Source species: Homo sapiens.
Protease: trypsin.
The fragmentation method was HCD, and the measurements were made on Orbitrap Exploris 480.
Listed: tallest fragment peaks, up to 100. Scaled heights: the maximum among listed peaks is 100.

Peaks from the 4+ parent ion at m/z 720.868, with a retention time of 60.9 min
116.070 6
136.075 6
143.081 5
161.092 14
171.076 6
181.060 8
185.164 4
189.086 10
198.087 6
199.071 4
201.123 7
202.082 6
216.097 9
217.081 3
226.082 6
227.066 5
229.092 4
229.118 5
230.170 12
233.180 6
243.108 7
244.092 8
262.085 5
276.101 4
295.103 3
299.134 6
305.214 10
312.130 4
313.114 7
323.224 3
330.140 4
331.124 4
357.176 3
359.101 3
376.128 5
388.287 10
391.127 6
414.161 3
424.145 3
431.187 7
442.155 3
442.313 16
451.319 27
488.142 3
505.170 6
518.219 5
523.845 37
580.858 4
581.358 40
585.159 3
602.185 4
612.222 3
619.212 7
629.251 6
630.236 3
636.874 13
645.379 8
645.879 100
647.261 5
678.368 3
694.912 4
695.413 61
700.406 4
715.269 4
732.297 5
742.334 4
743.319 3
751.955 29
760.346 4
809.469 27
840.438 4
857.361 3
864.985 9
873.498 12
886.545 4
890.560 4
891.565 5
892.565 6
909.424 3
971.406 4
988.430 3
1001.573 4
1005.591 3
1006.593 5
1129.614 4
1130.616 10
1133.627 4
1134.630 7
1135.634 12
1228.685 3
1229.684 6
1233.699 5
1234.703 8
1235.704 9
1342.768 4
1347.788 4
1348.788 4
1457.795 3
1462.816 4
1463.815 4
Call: TSQNSELNNM(+15.99)QDLVEDYK(+304.21)K(+304.21)
P(correct): 0.99
PTMs: oxidation on M10, a TMTpro tag on K18 and a TMTpro tag on K19
Intensity explained: 70%
Backbone bonds with an ion: 15 of 18
Taxon: Homo sapiens
Measured neutral mass: 2879.443 Da
Interpreted peaks:
imm(Y)	136.075
a2	161.092
b2-H2O	171.076
b2	189.086
int(SQ-H2O)	198.087
int(SE-H2O)	199.071
int(DL-CO)	201.123
int(NS)	202.082
int(SQ)	216.097
int(SE)	217.081
int(NN)	229.092
int(DL)	229.118
int(QN)	243.108
int(QD)	244.092
int(NM(+15.99))	262.085
int(M(+15.99)Q)	276.101
b3-H2O	299.134
intact tag	305.214
int(SQN-H2O)	312.130
int(NSE-H2O)	313.114
int(SQN)	330.140
int(NSE)	331.124
int(ELN)	357.176
int(NNM(+15.99))	376.128
int(M(+15.99)QD)	391.127
b4-NH3	414.161
b4	431.187
y2²⁺	442.313
y1	451.319
int(NM(+15.99)QD)	505.170
b5	518.219
y3²⁺	523.845
y4²⁺	581.358
b6-H2O	629.251
b6-NH3	630.236
y5-H2O²⁺	636.874
y5²⁺	645.879
b6	647.261
y6²⁺	695.413
b7-H2O	742.334
b7-NH3	743.319
y7²⁺	751.955
b7	760.346
y8²⁺	809.469
int(EDYK(+304.21))	840.438
b8-NH3	857.361
y9-NH3²⁺	864.985
y9²⁺	873.498
b9-NH3	971.406
b9	988.430